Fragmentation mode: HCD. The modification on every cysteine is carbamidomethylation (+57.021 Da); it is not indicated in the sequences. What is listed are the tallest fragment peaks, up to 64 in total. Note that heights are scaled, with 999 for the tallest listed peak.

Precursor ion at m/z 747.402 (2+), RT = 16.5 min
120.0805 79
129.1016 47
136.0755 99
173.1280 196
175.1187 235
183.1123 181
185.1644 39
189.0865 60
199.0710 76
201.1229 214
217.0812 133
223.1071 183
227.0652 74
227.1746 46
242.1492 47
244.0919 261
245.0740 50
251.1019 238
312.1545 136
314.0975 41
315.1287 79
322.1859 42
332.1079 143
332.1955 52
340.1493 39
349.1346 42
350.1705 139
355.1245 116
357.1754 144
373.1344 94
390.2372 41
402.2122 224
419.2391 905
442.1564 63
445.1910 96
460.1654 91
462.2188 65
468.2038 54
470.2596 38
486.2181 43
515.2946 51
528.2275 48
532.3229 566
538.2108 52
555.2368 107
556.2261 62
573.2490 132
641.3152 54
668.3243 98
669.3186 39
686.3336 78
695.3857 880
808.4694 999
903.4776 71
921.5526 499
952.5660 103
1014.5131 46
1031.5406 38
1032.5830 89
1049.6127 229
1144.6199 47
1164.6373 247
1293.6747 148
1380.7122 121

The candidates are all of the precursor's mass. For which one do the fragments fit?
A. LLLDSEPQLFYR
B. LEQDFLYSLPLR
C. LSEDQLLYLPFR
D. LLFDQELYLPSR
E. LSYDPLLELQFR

It is C, LSEDQLLYLPFR. A count of matched b and y ions gives 3 for A, 3 for B, 15 for C, 3 for D and 5 for E.

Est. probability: 0.99
Peak annotations:
  175.1187 y1
  322.1859 y2
  419.2391 y3
  532.3229 y4
  695.3857 y5
  808.4694 y6
  921.5526 y7
  1049.6127 y8
  1164.6373 y9
  1293.6747 y10
  1380.7122 y11
  201.1229 b2
  445.1910 b4
  573.2490 b5
  686.3336 b6
  402.2122 y3-NH3
  515.2946 y4-NH3
  1032.5830 y8-NH3
  183.1123 b2-H2O
  312.1545 b3-H2O
  555.2368 b5-H2O
  556.2261 b5-NH3
  668.3243 b6-H2O
  173.1280 a2
  189.0865 int SE-CO
  199.0710 int SE-H2O
  217.0812 int SE
  227.0652 int ED-H2O
  227.1746 int LL
  242.1492 int QL
  244.0919 int DQ
  245.0740 int ED
  314.0975 int SED-H2O
  332.1079 int SED
  355.1245 int EDQ-H2O
  357.1754 int DQL
  373.1344 int EDQ
  390.2372 int LLY
  460.1654 int SEDQ
  470.2596 int DQLL
  486.2181 int EDQL
  120.0805 immonium F
  136.0755 immonium Y
Probable second peptide in the scan: SYVLQTEELVANK, charge 2, m/z 747.40; its peaks: b2 251.1019, b3 350.1705, y8 903.4776, y9 1031.5406, y10 1144.6199